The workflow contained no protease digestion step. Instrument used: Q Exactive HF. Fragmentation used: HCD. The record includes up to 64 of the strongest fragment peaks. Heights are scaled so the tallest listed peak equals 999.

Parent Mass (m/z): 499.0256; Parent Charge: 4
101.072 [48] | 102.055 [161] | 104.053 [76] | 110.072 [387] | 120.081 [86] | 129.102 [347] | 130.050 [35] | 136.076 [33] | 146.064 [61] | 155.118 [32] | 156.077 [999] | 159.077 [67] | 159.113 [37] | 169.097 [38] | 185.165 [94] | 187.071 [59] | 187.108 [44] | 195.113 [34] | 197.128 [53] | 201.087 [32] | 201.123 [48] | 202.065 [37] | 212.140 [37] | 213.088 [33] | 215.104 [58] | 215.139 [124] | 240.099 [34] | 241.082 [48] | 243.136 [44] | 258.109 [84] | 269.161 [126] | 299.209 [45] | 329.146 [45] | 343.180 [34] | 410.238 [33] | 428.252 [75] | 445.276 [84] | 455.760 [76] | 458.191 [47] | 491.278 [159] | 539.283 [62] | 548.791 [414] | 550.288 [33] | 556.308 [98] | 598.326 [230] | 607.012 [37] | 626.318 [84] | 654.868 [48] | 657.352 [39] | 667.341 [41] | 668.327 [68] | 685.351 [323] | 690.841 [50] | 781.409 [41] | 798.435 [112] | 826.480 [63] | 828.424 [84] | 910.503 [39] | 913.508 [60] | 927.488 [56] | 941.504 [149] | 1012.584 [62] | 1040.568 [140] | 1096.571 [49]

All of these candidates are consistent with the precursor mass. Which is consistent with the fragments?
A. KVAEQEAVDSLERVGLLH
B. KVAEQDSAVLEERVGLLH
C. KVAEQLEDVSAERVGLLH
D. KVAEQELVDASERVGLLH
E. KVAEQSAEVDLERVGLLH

D, i.e. KVAEQELVDASERVGLLH. Matches (b and y ions) = 8 for A, 5 for B, 9 for C, 15 for D and 5 for E.

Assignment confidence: 99%
Fragment matches: {"156.077": "y(1) +H", "269.161": "y(2) +L", "910.503": "y(8)", "455.760": "y(8)++", "491.278": "y(9)++ +A", "1096.571": "y(10) +D", "548.791": "y(10)++", "598.326": "y(11)++ +V", "654.868": "y(12)++ +L", "299.209": "b(3) +KVA", "428.252": "b(4) +E", "556.308": "b(5) +Q", "685.351": "b(6) +E", "343.180": "b(6)++", "798.435": "b(7) +L", "410.238": "b(4)-H2O", "539.283": "b(5)-NH3", "667.341": "b(6)-H2O", "668.327": "b(6)-NH3", "781.409": "b(7)-NH3", "657.352": "a(6)", "159.077": "int AS", "187.071": "int DA", "187.108": "int VD-CO", "201.087": "int AE", "215.104": "int VD", "215.139": "int EL-CO", "240.099": "int EQ-H2O", "243.136": "int EL", "258.109": "int EQ", "329.146": "int AEQ", "458.191": "int AEQE", "101.072": "imm Q", "102.055": "imm E", "110.072": "imm H"}